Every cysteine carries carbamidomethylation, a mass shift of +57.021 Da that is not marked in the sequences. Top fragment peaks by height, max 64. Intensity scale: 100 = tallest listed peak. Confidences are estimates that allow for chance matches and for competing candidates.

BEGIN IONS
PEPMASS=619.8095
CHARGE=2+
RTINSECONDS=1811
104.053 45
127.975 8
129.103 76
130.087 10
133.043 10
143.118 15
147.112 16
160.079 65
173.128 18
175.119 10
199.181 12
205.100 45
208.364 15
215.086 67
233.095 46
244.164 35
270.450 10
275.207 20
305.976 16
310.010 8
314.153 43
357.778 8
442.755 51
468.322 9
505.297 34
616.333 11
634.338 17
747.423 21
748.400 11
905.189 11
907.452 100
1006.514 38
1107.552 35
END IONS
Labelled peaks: 147.112 y1 +K, 275.207 y2 +K, 505.297 y4 +TE, 634.338 y5 +E, 747.423 y6 +L, 907.452 y7 +C, 1006.514 y8 +V, 233.095 b2 +MT, 129.103 y1-H2O, 130.087 y1-NH3, 616.333 y5-H2O, 215.086 b2-H2O, 314.153 b3-H2O, 205.100 a2, 104.053 immonium M, 133.043 immonium C(cam)
Proposed peptide: MTVCLETEKK
Confidence in the match: 0.99
Molecular formula: C51H91N13O18S2; Precursor error: -0.2 ppm; Share of listed intensity explained: 64%; Bond coverage: 7 of 9; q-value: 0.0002; Protein's organism: Homo sapiens; Precursor neutral mass: 1237.604 Da

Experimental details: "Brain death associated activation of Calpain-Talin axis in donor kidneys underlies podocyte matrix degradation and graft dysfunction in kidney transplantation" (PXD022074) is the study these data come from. Source species: Homo sapiens. Recorded for this sample: run type: fraction series; material: kidney cortex biopsy, pooled; fraction: gel slice 16. The protease here was trypsin. Measurements were performed with Q Exactive HF as the instrument.